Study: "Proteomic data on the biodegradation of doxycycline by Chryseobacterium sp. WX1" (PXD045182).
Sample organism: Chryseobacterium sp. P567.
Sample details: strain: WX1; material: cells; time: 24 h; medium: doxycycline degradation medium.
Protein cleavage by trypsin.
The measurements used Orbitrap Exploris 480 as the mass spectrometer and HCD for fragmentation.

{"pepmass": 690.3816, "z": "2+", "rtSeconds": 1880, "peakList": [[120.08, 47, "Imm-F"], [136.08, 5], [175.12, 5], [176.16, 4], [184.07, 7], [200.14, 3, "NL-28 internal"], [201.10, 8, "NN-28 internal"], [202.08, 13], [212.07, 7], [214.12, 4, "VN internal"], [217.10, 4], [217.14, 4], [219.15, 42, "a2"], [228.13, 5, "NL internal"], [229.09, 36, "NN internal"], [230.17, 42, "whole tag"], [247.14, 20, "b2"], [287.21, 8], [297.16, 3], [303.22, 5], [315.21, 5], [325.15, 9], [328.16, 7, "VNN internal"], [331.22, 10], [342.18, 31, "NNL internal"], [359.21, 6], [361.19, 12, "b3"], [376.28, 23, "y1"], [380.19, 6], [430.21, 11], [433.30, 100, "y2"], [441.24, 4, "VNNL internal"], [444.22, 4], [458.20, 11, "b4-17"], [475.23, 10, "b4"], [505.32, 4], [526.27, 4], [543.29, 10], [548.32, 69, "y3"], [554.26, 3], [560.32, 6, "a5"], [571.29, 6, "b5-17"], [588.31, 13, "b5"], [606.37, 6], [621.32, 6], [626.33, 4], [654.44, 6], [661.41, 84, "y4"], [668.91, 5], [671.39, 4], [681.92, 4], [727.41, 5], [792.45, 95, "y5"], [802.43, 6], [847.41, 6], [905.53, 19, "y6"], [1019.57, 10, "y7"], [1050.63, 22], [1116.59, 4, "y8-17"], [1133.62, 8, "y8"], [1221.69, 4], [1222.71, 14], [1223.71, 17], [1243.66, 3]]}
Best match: FVNNLMLDGK(tmt) (confidence 0.99)
Modifications: a TMT 6/10/11-plex tag on K10
Formula: C59[13C]4H103N14[15N]O17S
Theoretical neutral mass: 1378.7482 Da
Error: +0.4 ppm
Bonds covered: 8 of 9
Neutral mass: 1378.749 Da